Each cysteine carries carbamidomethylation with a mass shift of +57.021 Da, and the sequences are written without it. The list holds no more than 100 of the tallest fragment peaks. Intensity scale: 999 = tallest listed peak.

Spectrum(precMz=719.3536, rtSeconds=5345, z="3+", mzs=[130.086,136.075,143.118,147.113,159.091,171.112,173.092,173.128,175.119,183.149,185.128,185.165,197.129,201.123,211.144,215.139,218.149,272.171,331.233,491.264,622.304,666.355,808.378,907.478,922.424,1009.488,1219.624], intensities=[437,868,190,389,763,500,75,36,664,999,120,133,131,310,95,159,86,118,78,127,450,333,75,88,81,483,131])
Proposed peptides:
1. LGMDGYRGISLANWMCLAK: 90%
Monoisotopic mass: 2155.0377 Da
Explained intensity: 57%
Backbone bonds with an ion: 8 of 18
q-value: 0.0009
From protein: Lysozyme C (LYZ, P61626)
Neutral mass: 2155.039 Da
Explained peaks: y1+ (147.113) | y2+ (218.149) | y3+ (331.233) | y4+ (491.264) | y5+ (622.304) | y6+ (808.378) | y7+ (922.424) | b2+ (171.112) | y1-NH3+ (130.086) | y2-NH3+ (201.123) | a2+ (143.118) | LA internal (185.128) | imm. Y (136.075) | imm. W (159.091)

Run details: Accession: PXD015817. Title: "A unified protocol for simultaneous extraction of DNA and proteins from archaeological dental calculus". The sample was sourced from Homo sapiens. Experimental condition: material: archaeological dental calculus. Proteolytic enzyme: trypsin. Spectrometer: Q Exactive.